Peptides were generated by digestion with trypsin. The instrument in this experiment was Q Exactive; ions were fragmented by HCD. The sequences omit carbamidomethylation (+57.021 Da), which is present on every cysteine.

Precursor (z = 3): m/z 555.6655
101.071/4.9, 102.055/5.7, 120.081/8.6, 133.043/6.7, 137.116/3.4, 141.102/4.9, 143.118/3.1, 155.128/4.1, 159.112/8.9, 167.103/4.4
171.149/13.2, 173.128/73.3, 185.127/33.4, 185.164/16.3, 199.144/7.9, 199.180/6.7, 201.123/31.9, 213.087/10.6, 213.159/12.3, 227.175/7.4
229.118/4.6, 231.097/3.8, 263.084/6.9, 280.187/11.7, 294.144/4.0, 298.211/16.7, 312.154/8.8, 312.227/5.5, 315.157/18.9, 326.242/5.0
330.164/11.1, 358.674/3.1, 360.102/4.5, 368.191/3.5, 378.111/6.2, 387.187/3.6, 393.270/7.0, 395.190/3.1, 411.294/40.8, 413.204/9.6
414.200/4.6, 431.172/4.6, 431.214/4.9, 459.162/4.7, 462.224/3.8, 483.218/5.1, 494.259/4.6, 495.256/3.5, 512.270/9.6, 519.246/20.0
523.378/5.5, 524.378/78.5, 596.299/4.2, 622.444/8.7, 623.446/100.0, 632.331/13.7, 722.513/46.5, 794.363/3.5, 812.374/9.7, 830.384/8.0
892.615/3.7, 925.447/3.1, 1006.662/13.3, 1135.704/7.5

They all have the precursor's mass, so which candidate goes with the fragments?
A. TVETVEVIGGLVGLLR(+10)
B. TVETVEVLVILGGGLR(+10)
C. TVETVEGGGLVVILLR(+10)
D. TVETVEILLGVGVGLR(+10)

C fits best. b and y ions that find a matching peak: 8 for A, 7 for B, 14 for C and 7 for D.

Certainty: confident, 99%
Labelled peaks: [(102.055, "imm E"), (171.149, "int VV-28"), (173.128, "a2"), (185.127, "y1"), (185.164, "int LV-28"), (199.144, "int VV"), (199.180, "int IL-28"), (201.123, "b2"), (213.087, "int ET-18"), (213.159, "int LV"), (227.175, "int IL"), (229.118, "int VE"), (231.097, "int ET"), (298.211, "y2"), (312.154, "b3-18"), (312.227, "y5(2+)"), (326.242, "int VIL"), (330.164, "b3"), (387.187, "int TVEG"), (411.294, "y3"), (413.204, "b4-18"), (431.214, "b4"), (512.270, "b5-18"), (524.378, "y4"), (623.446, "y5"), (722.513, "y6"), (812.374, "b9-18"), (830.384, "b9"), (892.615, "y8"), (1006.662, "y10"), (1135.704, "y11")]